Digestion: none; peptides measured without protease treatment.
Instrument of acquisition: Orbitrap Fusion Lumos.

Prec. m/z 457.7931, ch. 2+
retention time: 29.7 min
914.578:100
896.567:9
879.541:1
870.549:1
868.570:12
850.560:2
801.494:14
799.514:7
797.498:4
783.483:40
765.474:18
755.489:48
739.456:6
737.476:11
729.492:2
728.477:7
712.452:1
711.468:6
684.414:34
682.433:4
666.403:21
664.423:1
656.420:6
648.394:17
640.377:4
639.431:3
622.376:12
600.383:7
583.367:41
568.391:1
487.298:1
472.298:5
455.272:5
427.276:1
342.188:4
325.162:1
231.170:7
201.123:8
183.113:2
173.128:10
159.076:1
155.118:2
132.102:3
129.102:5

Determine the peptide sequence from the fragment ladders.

The precursor ion (m/z 457.7931, charge 2+) has a neutral mass of 913.572 Da.

y ladder from the C-terminus, baseline water + proton = 19.018:
y1 132.102: +113.084 = L/I
y2 231.170: +99.068 = V
y ion 729.492: +498.322 = an unassigned stretch
What is left from the last y ion to MH+: 185.09 = possibly A + N, or G + Q

b series, read from the N-terminus, beginning at a proton (1.007):
b ion 342.188: +341.181 = an unassigned stretch
b ion 455.272: +113.084 = L/I
b ion 583.367: +128.095 = K
b ion 684.414: +101.047 = T
b ion 783.483: +99.069 = V
Mass difference, last b ion to MH+ minus H2O: 113.09 = L/I

From b 342.188, y 729.492 and the neutral mass: 156.09 = R

Putting the steps together: (185.09 Da)RLKTVL. This is not a full sequence. L = Leu or Ile.

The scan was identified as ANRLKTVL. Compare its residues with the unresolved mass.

185.09: AN, 185.080 by calculation
The whole peptide comes to 913.571 Da, against 913.572 measured.

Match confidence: 99%
Matched peaks: 914.58 is p | 755.49 is a7 | 583.37 is b5 | 783.48 is b7 | 684.41 is b6 | 666.40 is b6-H2O | 765.47 is b7-H2O | 231.17 is y2 | 656.42 is a6 | 455.27 is b4 | 342.19 is b3 | 132.10 is y1 | 729.49 is y6 | 325.16 is b3-NH3 | 427.28 is a4